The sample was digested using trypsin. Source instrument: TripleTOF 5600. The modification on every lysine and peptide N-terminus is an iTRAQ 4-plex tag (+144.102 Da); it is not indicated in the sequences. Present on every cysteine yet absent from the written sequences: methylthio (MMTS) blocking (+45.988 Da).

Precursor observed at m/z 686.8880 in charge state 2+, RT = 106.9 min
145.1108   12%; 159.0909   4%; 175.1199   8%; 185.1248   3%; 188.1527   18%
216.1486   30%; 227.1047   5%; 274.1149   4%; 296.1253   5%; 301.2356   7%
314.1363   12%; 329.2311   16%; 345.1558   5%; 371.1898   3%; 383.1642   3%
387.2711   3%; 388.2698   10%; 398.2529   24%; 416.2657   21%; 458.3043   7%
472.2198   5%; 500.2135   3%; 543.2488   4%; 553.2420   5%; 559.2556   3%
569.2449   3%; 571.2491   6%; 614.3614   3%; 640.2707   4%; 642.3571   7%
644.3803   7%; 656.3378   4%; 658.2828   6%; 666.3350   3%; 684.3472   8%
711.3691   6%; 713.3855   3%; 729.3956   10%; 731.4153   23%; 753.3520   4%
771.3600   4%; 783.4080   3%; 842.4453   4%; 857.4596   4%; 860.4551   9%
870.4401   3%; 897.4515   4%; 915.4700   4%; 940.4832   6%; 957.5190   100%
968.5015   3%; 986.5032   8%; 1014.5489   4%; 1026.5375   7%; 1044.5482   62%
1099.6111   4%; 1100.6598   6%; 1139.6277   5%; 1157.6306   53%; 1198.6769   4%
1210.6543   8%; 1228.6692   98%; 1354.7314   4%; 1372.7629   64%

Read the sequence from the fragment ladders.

Neutral precursor mass: 1371.761 Da, from m/z 686.8880 at charge 2+.

For the y series, read from the C-terminus and start from water plus a proton (19.018):
y1 175.1199: +156.1021 = R
y3 387.2711: +212.1512 = a gap consistent with L/I + V
y4 458.3043: +71.0332 = A
y5 644.3803: +186.0760 = W
y6 731.4153: +87.0350 = S
y7 860.4551: +129.0398 = E
y8 957.5190: +97.0639 = P
y9 1044.5482: +87.0292 = S
y10 1157.6306: +113.0824 = L/I
Remainder from the last y ion to MH+: 215.14 = A with the terminal +144.10

Reading the b ions from the N-terminus, with a proton (1.007) as the start:
b1 216.1486: +215.1413 = A with the terminal +144.10
b2 329.2311: +113.0825 = L/I
b3 416.2657: +87.0346 = S
b5 642.3571: +226.0914 = a gap consistent with E + P
b6 729.3956: +87.0385 = S
b7 915.4700: +186.0744 = W
b8 986.5032: +71.0332 = A
Last b -> MH+ - H2O (whole peptide): 368.25 = a gap that this step does not resolve

What the steps support is ALSPESWA<gap 212.1512>R; they leave the rest open. L is written for L/I.

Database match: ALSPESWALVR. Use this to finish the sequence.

212.1512: LV, 212.152 by calculation
Calculated mass 1371.763 Da; observed 1371.761 Da.

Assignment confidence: 99%
Assignments:
175.1199: y1
387.2711: y3
458.3043: y4
644.3803: y5
731.4153: y6
860.4551: y7
957.5190: y8
1044.5482: y9
1157.6306: y10
216.1486: b1
329.2311: b2
416.2657: b3
642.3571: b5
729.3956: b6
915.4700: b7
986.5032: b8
1099.6111: b9
1198.6769: b10
842.4453: y7-H2O
940.4832: y8-NH3
1026.5375: y9-H2O
1139.6277: y10-H2O
398.2529: b3-H2O
711.3691: b6-H2O
897.4515: b7-H2O
968.5015: b8-H2O
188.1527: a1
301.2356: a2
388.2698: a3
614.3614: a5
1372.7629: parent
227.1047: internal PE
296.1253: internal SPE-H2O
314.1363: internal SPE
345.1558: internal SWA
500.2135: internal PESW
571.2491: internal PESWA
159.0909: immonium W
145.1108: cleaved tag